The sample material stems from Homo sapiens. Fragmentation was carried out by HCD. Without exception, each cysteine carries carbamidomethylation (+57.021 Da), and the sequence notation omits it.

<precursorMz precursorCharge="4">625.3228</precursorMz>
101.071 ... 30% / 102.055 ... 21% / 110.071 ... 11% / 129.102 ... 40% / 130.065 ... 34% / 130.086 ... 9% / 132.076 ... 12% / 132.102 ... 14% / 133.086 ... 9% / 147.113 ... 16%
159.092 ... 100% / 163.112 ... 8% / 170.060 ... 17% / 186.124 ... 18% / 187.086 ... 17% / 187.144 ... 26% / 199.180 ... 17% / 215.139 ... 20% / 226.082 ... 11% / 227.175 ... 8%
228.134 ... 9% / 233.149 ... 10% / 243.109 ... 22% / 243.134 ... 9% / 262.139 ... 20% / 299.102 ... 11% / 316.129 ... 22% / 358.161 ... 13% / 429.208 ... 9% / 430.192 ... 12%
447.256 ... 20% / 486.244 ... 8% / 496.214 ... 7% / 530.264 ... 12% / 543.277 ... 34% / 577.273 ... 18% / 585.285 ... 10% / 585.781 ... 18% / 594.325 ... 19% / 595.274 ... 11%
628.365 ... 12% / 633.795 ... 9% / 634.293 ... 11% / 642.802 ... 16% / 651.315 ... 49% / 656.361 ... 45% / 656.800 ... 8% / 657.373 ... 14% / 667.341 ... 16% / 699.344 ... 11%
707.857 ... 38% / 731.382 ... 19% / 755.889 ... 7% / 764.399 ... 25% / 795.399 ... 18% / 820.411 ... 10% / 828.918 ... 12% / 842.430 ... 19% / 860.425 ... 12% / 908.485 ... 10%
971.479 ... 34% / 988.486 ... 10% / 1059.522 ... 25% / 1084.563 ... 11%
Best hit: GKEDLIWELLNQAQEHFGKDK
Assignment confidence: very strong, 99%
Precursor mass error: +0.8 ppm; Cleavages seen: 16 of 20; Taxon: Homo sapiens; Neutral mass: 2497.262 Da; Residues whose order the peaks leave open: G1-K2, E3-D4, N11-Q12, G18-K19
Annotation: 147.113 (y1), 262.139 (y2), 447.256 (y4), 594.325 (y5), 731.382 (y6), 860.425 (y7), 988.486 (y8), 1059.522 (y9), 530.264 (y9^2+), 651.315 (y11^2+), 707.857 (y12^2+), 764.399 (y13^2+), 828.918 (y14^2+), 186.124 (b2), 430.192 (b4), 543.277 (b5), 656.361 (b6), 971.479 (b8), 486.244 (b8^2+), 1084.563 (b9), 129.102 (y1-H2O), 130.086 (y1-NH3), 585.285 (y10-H2O^2+), 585.781 (y10-NH3^2+), 642.802 (y11-NH3^2+), 699.344 (y12-NH3^2+), 820.411 (y14-NH3^2+), 628.365 (a6), 199.180 (internal-LI-CO), 215.139 (internal-EL-CO), 227.175 (internal-LI), 228.134 (internal-LN), 243.109 (internal-NQ), 243.134 (internal-EL), 316.129 (internal-WE), 358.161 (internal-EDL), 101.071 (imm(Q)), 102.055 (imm(E)), 110.071 (imm(H)), 159.092 (imm(W))